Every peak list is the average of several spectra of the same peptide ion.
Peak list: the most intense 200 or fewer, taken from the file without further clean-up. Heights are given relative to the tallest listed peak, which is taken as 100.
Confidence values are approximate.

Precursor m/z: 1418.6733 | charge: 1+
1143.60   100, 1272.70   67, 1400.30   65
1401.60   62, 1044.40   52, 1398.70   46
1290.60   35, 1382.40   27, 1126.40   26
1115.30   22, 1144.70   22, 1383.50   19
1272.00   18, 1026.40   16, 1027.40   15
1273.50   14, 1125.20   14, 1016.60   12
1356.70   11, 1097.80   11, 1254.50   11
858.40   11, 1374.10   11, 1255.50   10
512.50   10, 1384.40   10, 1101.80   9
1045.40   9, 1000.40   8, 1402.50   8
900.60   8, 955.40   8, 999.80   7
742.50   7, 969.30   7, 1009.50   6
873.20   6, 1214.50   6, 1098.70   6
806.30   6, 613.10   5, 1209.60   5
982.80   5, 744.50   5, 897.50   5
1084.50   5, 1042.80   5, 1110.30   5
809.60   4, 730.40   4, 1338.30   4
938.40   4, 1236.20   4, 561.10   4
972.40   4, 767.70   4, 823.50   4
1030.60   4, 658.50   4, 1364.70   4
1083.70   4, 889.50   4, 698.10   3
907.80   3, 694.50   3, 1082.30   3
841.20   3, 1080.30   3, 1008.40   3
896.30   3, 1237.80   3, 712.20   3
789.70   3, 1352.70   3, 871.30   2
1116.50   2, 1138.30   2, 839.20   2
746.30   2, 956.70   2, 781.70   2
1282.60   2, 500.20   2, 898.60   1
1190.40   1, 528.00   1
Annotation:
512.50	y_4+
858.40	y_7+
1016.60	a_9+
1026.40	b_9-H2O+
1044.40	b_9+
1045.40	b_9+ iso1
1143.60	b_10+
1144.70	b_10+ iso1
1254.50	b_11-H2O+
1255.50	b_11-H2O+ iso1
1272.70	b_11+
1273.50	b_11+ iso1
1401.60	p-NH3+
Best match: FGINENMTHVEK
Probability correct: 0.99
PTMs: none
Formula: C61H95N17O20S
Monoisotopic mass: 1417.6660 Da
Intensity explained: 41%
Bond coverage: 5 of 11
Source protein: Universal stress protein E (uspE, P0AAC0)
Position in protein: 236-247
Organism: Escherichia coli

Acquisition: Source organism: Escherichia coli. Precursors were fragmented using CID. Expect fragment mass errors of up to 0.5 m/z.